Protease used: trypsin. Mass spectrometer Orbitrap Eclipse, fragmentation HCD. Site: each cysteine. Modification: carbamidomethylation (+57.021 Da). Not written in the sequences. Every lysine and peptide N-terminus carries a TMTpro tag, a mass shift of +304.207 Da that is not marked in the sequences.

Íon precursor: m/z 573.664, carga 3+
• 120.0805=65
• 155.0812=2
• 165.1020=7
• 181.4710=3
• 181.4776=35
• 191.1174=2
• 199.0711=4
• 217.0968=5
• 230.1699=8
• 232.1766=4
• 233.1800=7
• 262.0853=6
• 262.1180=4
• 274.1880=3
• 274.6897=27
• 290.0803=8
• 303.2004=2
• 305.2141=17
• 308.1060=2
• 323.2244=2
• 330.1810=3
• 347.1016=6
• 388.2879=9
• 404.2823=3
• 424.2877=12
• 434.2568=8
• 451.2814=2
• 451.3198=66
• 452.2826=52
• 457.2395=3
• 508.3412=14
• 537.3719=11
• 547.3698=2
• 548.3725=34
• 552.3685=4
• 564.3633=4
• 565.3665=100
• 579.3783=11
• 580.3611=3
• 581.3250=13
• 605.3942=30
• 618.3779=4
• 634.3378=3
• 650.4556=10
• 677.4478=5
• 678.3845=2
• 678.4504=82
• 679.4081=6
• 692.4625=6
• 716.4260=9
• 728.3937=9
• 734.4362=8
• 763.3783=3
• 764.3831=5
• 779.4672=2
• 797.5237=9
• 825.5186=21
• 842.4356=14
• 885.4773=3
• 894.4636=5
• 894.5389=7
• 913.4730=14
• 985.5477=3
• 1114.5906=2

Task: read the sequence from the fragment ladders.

Neutral mass 1717.970 Da (precursor m/z 573.664, 3+).

y series, read from the C-terminus, starting from water plus a proton (19.018):
y1 451.3198: +432.3020 = K(+304.21)
y2 548.3725: +97.0527 = P
y3 605.3942: +57.0217 = G
y4 734.4362: +129.0420 = E
y5 894.4636: +160.0274 = C(+57.02)
Last y ion to whole peptide (MH+): 824.51 = residues left unassigned

b ladder from the N-terminus, baseline proton = 1.007:
b1 452.2826: +451.2753 = F with the terminal +304.21
b2 565.3665: +113.0839 = L/I
b3 678.4504: +113.0839 = L/I
b4 825.5186: +147.0682 = F
b5 985.5477: +160.0291 = C(+57.02)
b6 1114.5906: +129.0429 = E
From the final b ion to the whole peptide (MH+ minus water): 586.38 = residues left unassigned

Spectrum assigned to FLLFCEGPK (calc. 1717.972 Da). The steps do not tell L from I, so the letters chosen there are not shown by the ladders.

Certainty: confident, 99%
Peak assignments:
| m/z | ion |
|---|---|
| 120.08 | immonium F |
| 155.08 | int(GP) |
| 262.09 | int(CE-CO) |
| 274.69 | y2++ |
| 290.08 | int(CE) |
| 303.20 | y3++ |
| 305.21 | intact tag |
| 308.11 | int(FC) |
| 347.10 | int(CEG) |
| 424.29 | a1 |
| 451.32 | y1 |
| 452.28 | b1 |
| 537.37 | a2 |
| 548.37 | y2 |
| 565.37 | b2 |
| 605.39 | y3 |
| 650.46 | a3 |
| 678.45 | b3 |
| 716.43 | y4-H2O |
| 734.44 | y4 |
| 797.52 | a4 |
| 825.52 | b4 |
| 894.46 | y5 |
| 985.55 | b5 |
| 1114.59 | b6 |